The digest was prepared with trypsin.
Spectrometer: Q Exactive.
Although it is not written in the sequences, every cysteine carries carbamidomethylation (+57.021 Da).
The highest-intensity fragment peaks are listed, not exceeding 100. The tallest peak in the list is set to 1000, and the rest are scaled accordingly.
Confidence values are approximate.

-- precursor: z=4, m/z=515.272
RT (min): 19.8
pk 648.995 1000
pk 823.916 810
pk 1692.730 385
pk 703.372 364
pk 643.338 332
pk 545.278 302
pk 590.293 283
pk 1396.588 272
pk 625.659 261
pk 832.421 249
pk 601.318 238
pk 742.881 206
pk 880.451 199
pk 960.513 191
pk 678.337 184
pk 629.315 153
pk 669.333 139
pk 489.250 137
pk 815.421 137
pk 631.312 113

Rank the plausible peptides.
IANLYKEHEKELTEANR
Posterior probability: 0.99
Competing matches: -

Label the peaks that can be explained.
ion	m/z
y4	489.250
y9 2+	545.278
y5	590.293
y16 3+	648.995
y11-H2O 2+	669.333
y11 2+	678.337
y6	703.372
b7-NH3	815.421
y13 2+	823.916
y7	832.421
y14 2+	880.451
y8	960.513

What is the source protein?
Putative GTP diphosphokinase RSH1, chloroplastic (RSH1, F4JHA2), residues 337 to 353; the same sequence is also encoded elsewhere (other genes: 2).

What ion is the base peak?
The identity of the m/z 648.995 peak is y16 3+: the last 16 residues (ANLYKEHEKELTEANR), charge 3+.

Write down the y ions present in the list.
y4, y5, y6, y7, y8, y9, y11, y13, y14 and y16.